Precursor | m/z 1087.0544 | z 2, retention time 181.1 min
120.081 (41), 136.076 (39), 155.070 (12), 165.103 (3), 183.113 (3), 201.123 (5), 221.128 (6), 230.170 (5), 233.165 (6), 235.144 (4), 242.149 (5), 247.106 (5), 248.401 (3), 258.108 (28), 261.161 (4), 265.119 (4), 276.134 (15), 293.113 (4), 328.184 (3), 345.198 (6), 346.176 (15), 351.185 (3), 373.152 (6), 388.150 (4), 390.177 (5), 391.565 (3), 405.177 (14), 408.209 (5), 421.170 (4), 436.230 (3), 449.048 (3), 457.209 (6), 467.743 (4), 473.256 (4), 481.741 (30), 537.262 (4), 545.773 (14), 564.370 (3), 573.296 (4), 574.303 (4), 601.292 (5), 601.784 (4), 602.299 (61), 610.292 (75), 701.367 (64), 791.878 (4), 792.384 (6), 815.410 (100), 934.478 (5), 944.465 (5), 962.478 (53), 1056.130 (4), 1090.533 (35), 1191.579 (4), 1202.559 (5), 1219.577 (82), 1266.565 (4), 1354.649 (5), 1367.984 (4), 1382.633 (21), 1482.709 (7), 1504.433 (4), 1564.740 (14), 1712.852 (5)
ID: [TMT6plex]-DQEVNFQEYVTFLGALA (prob. 99%)
Calculated mass: 2172.0942 Da
Mass error: +0.0 ppm
Explained intensity: 71%
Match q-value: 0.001
Fragment ions:
| m/z | ion |
|---|---|
| 815.410 | b5 |
| 1219.577 | b8 |
| 701.367 | b4 |
| 602.299 | b3 |
| 962.478 | b6 |
| 120.081 | imm F |
| 136.076 | imm Y |
| 1090.533 | b7 |
| 258.108 | int. QE |
| 1382.633 | b9 |
| 276.134 | int. FQ |
| 1564.740 | b11-H2O |
| 405.177 | int. FQE |
| 345.198 | b1 |
| 233.165 | int. FL-CO |
| 230.170 | whole tag |
| 201.123 | int. VT |
| 934.478 | a6 |
| 1202.559 | b8-NH3 |
| 242.149 | int. LGA |
| 944.465 | b6-H2O |
| 390.177 | int. NFQ |
| 1354.649 | a9 |
| 574.303 | a3 |
| 1191.579 | a8 |
| 473.256 | b2 |
| 293.113 | int. EY |
| 265.119 | int. EY-CO |
| 421.170 | int. QEY |
| 261.161 | int. FL |
| 183.113 | int. VT-H2O |

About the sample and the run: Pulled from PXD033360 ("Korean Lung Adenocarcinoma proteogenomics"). The sample derives from Homo sapiens. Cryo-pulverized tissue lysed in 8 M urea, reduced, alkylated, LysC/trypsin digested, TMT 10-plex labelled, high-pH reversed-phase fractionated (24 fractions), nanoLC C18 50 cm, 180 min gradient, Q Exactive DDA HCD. The sample: material: lung tissue; clinical group: never-smoker lung adenocarcinoma without EGFR or ALK alteration; extract: tryptic peptides, high-pH reversed-phase fraction, global proteome; fraction: 16. The digesting enzyme was trypsin. Spectra were acquired by HCD fragmentation; the instrument was Q Exactive.